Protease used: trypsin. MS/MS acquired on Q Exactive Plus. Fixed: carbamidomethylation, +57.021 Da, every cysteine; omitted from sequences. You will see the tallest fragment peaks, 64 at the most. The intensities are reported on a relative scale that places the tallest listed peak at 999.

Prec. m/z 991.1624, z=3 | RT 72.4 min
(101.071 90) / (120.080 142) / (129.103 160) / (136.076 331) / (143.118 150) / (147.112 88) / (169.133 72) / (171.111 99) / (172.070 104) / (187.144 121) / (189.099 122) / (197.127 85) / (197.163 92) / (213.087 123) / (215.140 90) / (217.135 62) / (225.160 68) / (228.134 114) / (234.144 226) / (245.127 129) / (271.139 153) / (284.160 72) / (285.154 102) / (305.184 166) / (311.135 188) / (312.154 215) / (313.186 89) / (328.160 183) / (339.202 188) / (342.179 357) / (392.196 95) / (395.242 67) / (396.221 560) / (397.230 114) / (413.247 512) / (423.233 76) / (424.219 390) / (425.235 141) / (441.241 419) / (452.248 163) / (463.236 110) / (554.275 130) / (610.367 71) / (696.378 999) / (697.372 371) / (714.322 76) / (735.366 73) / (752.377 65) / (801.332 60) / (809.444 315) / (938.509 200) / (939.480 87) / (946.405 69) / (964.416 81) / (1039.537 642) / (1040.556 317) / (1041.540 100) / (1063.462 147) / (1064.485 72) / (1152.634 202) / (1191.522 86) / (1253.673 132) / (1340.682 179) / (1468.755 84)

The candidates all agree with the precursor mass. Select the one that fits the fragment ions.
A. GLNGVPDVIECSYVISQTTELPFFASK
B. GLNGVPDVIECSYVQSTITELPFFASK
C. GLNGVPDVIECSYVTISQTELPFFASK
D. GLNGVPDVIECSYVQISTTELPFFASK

GLNGVPDVIECSYVQSTITELPFFASK, option B.

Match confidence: 99%
Peak labels: 101.071: Q immonium, 120.080: F immonium, 129.103: y1-H2O, 136.076: Y immonium, 143.118: a2, 147.112: y1, 169.133: internal VP-CO, 171.111: b2, 172.070: internal NG, 187.144: internal TI-CO, 197.127: internal VP, 213.087: internal PD, 215.140: internal TI, 228.134: internal LN, 234.144: y2, 245.127: internal PF, 271.139: internal NGV, 285.154: b3, 305.184: y3, 312.154: internal VPD, 342.179: b4, 392.196: internal PFF, 396.221: y7-H2O^2, 413.247: a5, 423.233: b5-H2O, 424.219: b5-NH3, 425.235: internal PDVI, 441.241: b5, 452.248: y4, 463.236: internal PFFA, 696.378: y6, 735.366: b8-NH3, 809.444: y7, 938.509: y8, 1039.537: y9, 1152.634: y10, 1253.673: y11, 1468.755: y13